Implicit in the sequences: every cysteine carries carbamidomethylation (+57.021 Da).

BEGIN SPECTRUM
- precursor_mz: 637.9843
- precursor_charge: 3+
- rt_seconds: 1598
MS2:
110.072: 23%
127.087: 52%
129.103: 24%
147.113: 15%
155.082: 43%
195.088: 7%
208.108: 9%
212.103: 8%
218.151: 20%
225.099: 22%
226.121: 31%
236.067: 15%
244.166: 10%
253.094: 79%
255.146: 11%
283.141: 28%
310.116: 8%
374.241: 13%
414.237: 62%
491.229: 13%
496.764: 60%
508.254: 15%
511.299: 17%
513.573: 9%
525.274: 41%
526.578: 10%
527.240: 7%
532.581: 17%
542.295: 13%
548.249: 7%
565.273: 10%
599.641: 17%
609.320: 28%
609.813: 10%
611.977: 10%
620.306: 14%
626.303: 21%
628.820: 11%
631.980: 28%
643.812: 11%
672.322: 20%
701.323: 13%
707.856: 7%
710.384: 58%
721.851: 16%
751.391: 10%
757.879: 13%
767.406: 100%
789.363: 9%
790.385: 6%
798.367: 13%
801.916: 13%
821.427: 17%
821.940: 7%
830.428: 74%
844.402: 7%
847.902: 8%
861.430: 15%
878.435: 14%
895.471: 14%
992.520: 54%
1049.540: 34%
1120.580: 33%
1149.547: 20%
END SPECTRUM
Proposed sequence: DHGTYTIRVENDHGVAK
Confidence in the match: confident, 99%
Other contenders: n/a
Modifications: none
Elemental formula: C81H126N26O28
Calculated mass: 1910.9235 Da
Backbone bonds with an ion: 10 of 16
From protein: Titin (TTN, A0ABM5EUM0)
Measured neutral mass: 1910.931 Da
Order not shown by the fragments: Y5-N11
Peak assignments:
ion	m/z
Imm-H	110.07
y1-H2O	129.10
y1	147.11
y2	218.15
a2	225.10
b2	253.09
b3	310.12
y4	374.24
y5	511.30
y16^3	599.64
parent-H2O^3	631.98
b11^2	643.81
b12^2	701.32
y13^2	751.39
b14-H2O^2	789.36
b14^2	798.37
y14^2	801.92
y15-H2O^2	821.43
y15^2	830.43
b15^2	847.90
Probable second peptide in the scan: GPAGPQGPSGAPGPK, charge 2, m/z 637.83; its peaks: b2 155.08, b3 226.12, y2 244.17, b4 283.14, b6 508.25, b7 565.27, y8 710.38, y9 767.41, y10 895.47, y11 992.52, y12 1049.54, y13 1120.58

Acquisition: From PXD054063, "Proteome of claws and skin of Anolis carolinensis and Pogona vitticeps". The study covers Anolis carolinensis and Pogona vitticeps. The sample: material: back skin. The digest was prepared with trypsin. Instrument = Orbitrap Exploris 480; fragmentation = HCD.